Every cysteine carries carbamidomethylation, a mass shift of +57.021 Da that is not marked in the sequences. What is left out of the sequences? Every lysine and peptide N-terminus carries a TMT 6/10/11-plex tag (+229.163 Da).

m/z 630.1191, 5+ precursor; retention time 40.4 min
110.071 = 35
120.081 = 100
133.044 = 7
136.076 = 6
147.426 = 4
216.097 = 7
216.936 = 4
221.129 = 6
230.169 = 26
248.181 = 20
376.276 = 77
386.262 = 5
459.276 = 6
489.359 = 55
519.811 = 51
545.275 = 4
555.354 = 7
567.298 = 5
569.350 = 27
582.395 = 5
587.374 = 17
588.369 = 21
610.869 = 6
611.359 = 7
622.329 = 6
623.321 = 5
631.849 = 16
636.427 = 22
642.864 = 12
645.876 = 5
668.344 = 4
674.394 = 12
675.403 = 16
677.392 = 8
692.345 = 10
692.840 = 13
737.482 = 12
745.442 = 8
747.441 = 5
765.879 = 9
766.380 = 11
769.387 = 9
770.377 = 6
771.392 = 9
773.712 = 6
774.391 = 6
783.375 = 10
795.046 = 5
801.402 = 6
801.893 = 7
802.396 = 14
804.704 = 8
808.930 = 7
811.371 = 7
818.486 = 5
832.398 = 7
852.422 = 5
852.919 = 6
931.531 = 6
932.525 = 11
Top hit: LVRPEVDVM(ox)CTAFHDNEETFLK + a sodium ion in place of a proton (+21.982 Da) (site open)
Conf.: low
Neutral mass: 3145.559 Da
Fragment matches:
110.071,imm(H)
120.081,imm(F)
133.044,imm(C(cam))
376.276,y1
489.359,y2
519.811,b7++
569.350,b8++
636.427,y3
642.864,b9++
692.345,y9++
692.840,y9++ isotope
737.482,y4
765.879,y10++
766.380,y10++ isotope
801.402,y11++
808.930,b12++

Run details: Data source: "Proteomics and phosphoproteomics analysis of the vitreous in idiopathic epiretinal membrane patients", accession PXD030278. Species: Homo sapiens. The peptides come from proteins digested with trypsin. Spectra from Orbitrap Exploris 480, fragmentation method HCD.